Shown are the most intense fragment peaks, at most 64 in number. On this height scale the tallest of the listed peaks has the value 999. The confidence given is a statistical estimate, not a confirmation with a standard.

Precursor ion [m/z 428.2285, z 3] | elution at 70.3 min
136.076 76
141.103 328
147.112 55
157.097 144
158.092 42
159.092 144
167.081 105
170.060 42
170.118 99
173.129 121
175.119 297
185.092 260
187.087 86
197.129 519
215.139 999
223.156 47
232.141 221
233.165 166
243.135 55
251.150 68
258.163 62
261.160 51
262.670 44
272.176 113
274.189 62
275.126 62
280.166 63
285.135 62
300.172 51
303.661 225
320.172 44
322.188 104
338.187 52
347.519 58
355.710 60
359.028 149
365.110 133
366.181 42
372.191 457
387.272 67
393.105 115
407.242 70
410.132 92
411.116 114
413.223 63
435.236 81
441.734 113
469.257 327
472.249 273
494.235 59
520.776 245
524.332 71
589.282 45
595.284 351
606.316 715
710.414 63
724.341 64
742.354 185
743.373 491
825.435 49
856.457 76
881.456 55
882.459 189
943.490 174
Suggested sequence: EIPSIHHFFR (99%)
Mods: none
Chemical formula: C61H87N17O14
Monoisotopic mass: 1281.6618 Da
Mass error: +1.4 ppm
Bonds covered: 8 of 9
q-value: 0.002
Order not fixed by the main ion series: E1-I2
Fragment annotation: 157.10 is internal-PS-CO | 158.09 is y1-NH3 | 167.08 is internal-PS-H2O | 175.12 is y1 | 185.09 is internal-PS | 215.14 is a2 | 223.16 is internal-IH-CO | 243.14 is b2 | 251.15 is internal-IH | 275.13 is internal-HH | 285.14 is internal-HF | 303.66 is y4^2+ | 322.19 is y2 | 347.52 is y8^3+ | 372.19 is y5^2+ | 435.24 is internal-PSIH | 469.26 is y3 | 472.25 is y7^2+ | 520.78 is y8^2+ | 606.32 is y4 | 743.37 is y5 | 856.46 is y6 | 943.49 is y7

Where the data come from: Sample organism: Bombyx mori. Recorded for this sample: material: whole animal; time: egg, freshly laid (white); stage: egg. The proteins were cleaved with trypsin. Which instrument and fragmentation? Orbitrap Exploris 480 and HCD.